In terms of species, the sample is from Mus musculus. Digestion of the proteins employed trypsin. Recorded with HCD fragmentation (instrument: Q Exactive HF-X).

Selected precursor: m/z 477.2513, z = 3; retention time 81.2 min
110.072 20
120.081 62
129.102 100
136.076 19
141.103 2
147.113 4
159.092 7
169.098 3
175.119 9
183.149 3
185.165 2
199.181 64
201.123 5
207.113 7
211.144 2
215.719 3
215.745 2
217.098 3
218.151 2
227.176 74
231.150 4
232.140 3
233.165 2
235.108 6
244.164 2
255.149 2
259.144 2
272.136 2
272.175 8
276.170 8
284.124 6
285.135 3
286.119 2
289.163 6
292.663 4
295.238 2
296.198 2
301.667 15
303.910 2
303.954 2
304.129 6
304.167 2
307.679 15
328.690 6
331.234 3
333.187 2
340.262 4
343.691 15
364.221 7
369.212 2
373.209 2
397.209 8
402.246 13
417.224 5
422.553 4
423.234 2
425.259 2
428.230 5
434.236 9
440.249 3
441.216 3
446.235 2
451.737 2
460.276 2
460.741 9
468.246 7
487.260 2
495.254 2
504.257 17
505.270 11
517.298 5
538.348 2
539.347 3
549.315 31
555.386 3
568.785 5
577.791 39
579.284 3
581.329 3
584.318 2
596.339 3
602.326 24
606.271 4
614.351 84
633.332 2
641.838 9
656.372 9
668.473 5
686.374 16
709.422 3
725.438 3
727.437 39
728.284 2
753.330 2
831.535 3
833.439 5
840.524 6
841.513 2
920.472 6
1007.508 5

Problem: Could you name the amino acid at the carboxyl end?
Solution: Arginine (R).

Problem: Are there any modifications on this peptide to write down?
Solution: The answer is no.

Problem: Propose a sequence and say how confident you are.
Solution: FKFSSFHFLNR
Posterior probability: 99%

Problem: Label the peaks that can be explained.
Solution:
175.12 → y(1)
289.16 → y(2)
402.25 → y(3)
549.32 → y(4)
686.37 → y(5)
343.69 → y(5)++
833.44 → y(6)
417.22 → y(6)++
920.47 → y(7)
460.74 → y(7)++
1007.51 → y(8)
504.26 → y(8)++
577.79 → y(9)++
641.84 → y(10)++
428.23 → y(10)+++
276.17 → b(2)
441.22 → b(7)++
272.14 → y(2)-NH3
451.74 → y(7)-H2O++
495.25 → y(8)-H2O++
568.79 → y(9)-H2O++
259.14 → b(2)-NH3
110.07 → Imm-H
120.08 → Imm-F